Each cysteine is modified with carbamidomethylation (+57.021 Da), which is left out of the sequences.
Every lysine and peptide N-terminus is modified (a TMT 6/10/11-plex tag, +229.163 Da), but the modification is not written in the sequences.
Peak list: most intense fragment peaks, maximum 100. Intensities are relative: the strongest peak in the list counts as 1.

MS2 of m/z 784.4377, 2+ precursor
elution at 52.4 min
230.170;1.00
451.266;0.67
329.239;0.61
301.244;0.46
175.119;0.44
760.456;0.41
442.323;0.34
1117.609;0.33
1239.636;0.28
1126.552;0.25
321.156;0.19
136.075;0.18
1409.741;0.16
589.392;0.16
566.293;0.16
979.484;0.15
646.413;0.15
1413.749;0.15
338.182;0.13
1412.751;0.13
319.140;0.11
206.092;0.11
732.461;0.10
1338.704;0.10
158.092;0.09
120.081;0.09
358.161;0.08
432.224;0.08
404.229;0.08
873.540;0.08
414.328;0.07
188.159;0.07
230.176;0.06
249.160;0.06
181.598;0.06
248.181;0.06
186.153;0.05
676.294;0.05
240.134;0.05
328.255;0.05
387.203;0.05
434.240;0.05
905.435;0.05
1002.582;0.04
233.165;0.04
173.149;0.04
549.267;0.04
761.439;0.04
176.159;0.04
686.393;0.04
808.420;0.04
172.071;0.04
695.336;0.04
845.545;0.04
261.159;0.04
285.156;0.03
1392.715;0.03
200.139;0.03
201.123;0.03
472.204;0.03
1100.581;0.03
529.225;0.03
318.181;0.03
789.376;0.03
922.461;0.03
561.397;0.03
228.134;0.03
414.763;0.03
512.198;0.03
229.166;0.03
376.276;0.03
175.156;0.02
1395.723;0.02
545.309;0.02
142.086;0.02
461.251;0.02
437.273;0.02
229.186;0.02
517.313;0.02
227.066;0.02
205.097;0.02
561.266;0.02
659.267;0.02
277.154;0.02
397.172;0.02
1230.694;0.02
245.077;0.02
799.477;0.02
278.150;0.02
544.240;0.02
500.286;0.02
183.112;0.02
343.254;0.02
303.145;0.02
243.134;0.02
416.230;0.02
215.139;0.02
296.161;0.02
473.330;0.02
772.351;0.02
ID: VIFGNIEDIYR
Reliability: 99%
Mods: only the fixed ones; Calculated mass: 1566.8609 Da; Mass error: -0.0 ppm; Matched intensity: 78%; Cleavages seen: 10 of 10; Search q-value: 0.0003; Protein: Rho guanine nucleotide exchange factor 9 (Arhgef9, Q9QX73); Measured neutral mass: 1566.861 Da; Order not shown by the fragments: none
Peak identities: F immonium 120.08; Y immonium 136.08; y1-NH3+ 158.09; internal GN 172.07; y1+ 175.12; internal NI-CO 200.14; internal FG 205.10; internal IE-CO 215.14; internal ED-H2O 227.07; internal NI 228.13; cleaved tag 230.17; internal IF-CO 233.17; internal IE 243.13; internal ED 245.08; internal IY-CO 249.16; internal IF 261.16; internal IY 277.15; internal GNI 285.16; a1+ 301.24; internal IFG 318.18; internal FGN 319.14; y2-NH3+ 321.16; b1+ 329.24; y2+ 338.18; internal IED 358.16; a2+ 414.33; internal IFGN 432.22; y3-NH3+ 434.24; b2+ 442.32; y3+ 451.27; internal NIED 472.20; y4-NH3+ 549.27; a3+ 561.40; y4+ 566.29; b3+ 589.39; b4+ 646.41; y5+ 695.34; a5+ 732.46; b5+ 760.46; y6+ 808.42; a6+ 845.55; b6+ 873.54; y7-NH3+ 905.44; y7+ 922.46; y8+ 979.48; b7+ 1002.58; b8-NH3+ 1100.58; b8+ 1117.61; y9+ 1126.55; b9+ 1230.69; y10+ 1239.64

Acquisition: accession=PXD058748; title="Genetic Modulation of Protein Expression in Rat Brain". Sample species: Rattus norvegicus. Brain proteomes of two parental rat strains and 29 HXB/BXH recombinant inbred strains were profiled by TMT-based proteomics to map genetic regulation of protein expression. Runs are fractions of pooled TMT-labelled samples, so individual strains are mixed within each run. Sample details: material: whole brain. Peptides were generated by digestion with trypsin. Precursors were fragmented using HCD; instrument: Orbitrap Fusion.